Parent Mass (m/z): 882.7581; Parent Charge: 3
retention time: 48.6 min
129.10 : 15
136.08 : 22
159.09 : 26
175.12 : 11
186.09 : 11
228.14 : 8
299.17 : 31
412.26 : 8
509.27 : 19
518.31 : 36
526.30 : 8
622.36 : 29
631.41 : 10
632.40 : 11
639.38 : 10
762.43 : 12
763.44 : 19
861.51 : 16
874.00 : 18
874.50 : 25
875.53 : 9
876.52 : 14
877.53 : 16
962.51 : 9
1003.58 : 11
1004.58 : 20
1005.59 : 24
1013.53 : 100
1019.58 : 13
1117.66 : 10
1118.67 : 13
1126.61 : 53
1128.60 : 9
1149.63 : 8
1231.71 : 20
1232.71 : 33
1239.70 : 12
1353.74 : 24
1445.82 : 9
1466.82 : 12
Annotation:
* 129.10 = y1-H2O+
* 136.08 = immonium Y
* 159.09 = immonium W
* 861.51 = y7+
* 1019.58 = y9+
Best hit: MGDFENYQVDIWEGTPYVEILK
Estimated confidence: 60%
Observed mass: 2645.252 Da

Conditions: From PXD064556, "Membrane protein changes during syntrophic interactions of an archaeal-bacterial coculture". Organisms in this study: Nitratidesulfovibrio vulgaris str. Hildenborough and Methanococcus maripaludis S2. Experimental condition: material: whole cells; medium: CCMA medium, anaerobic, 37 °C; time: stationary phase. The proteins had been digested by trypsin. Mass spectrometer Orbitrap Exploris 480, fragmentation HCD.